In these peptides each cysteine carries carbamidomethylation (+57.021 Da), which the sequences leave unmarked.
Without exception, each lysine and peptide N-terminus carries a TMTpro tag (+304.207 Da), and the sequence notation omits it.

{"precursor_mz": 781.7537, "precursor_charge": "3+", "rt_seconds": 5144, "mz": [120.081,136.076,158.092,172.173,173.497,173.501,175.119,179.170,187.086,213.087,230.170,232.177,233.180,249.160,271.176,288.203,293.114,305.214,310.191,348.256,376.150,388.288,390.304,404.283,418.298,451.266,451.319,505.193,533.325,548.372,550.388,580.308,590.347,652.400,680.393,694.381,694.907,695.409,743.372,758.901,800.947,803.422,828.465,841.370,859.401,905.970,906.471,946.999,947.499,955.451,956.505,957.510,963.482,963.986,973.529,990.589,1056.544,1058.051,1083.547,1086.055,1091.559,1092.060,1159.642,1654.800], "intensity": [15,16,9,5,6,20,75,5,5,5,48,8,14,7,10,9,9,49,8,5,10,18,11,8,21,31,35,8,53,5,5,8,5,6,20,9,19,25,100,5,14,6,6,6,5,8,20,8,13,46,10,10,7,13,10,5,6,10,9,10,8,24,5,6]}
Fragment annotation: y1 at 175.119 | y2 at 288.203 | y3 at 451.266 | y4 at 580.308 | y5 at 743.372 | y7 at 955.451 | y8^2 at 694.381 | y9^2 at 758.901 | y11^2 at 905.970 | y12^2 at 963.482 | b1 at 418.298 | b2 at 533.325 | b3 at 680.393 | b5 at 956.505 | b6^2 at 694.907 | b8^2 at 800.947 | b10^2 at 946.999 | y1-NH3 at 158.092 | y2-NH3 at 271.176 | y6-NH3 at 841.370 | a1 at 390.304 | a3 at 652.400 | internal-PD at 213.087 | internal-YE at 293.114 | internal-PDY at 376.150 | internal-PDYE at 505.193 | imm F at 120.081 | imm Y at 136.076 | intact tag at 305.214 | b6^2+i at 695.409 | b10^2+i at 947.499 | b5+i at 957.510 | y12^2+i at 963.986
Peptide call: LDFFEKPDYEYLR [99%]
Mods: only the fixed ones; Molecular formula: C99[13C]14H165N19[15N]4O30; Monoisotopic mass: 2342.2444 Da; Intensity explained: 66%; Bonds covered: 11 of 12; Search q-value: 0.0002; From protein: Casein kinase I isoform gamma-1 (Csnk1g1, Q62761); Position in protein: 296-308; Taxon: Rattus norvegicus; Measured neutral mass: 2342.239 Da

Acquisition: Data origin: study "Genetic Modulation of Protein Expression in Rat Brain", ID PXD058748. The biological source of the sample is Rattus norvegicus. Sample conditions: material: whole brain. The protease used was trypsin. Measured on Orbitrap Fusion (HCD).